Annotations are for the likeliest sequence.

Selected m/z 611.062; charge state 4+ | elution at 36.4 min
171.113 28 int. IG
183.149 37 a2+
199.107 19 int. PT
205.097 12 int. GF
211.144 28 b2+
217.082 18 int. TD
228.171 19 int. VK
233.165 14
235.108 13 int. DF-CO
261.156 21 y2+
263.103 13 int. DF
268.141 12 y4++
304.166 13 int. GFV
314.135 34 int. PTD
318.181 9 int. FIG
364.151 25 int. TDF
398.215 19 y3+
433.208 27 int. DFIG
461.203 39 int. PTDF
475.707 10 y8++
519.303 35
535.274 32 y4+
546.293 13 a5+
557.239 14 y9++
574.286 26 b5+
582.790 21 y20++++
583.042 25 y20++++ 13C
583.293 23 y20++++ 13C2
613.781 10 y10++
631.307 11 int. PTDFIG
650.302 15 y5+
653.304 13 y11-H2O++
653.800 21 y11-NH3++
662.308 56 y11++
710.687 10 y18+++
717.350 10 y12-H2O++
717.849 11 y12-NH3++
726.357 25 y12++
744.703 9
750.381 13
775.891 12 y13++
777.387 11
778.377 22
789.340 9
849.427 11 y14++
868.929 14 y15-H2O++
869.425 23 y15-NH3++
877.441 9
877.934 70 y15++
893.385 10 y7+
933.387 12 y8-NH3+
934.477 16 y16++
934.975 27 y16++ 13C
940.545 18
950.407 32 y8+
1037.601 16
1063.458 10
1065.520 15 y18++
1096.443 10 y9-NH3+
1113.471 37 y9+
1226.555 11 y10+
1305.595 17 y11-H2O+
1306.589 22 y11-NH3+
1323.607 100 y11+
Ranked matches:
- IPTDFIGFVKPLYGNEDHHNK | high
Modifications: none
Share of listed intensity explained: 88%
Backbone bonds with an ion: 17 of 20
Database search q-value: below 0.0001
From protein: Glucose-6-phosphate isomerase (pgi, A5FLZ7)
Location: 399-419
Organism: Flavobacterium johnsoniae

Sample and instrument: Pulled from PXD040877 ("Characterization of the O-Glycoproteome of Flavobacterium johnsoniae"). Source species: Flavobacterium johnsoniae UW101. Sample conditions: strain: UW101; extract: SDS-PAGE gel bands, trypsin digest. Proteins were subjected to digestion with trypsin. Recorded on Orbitrap Fusion Lumos.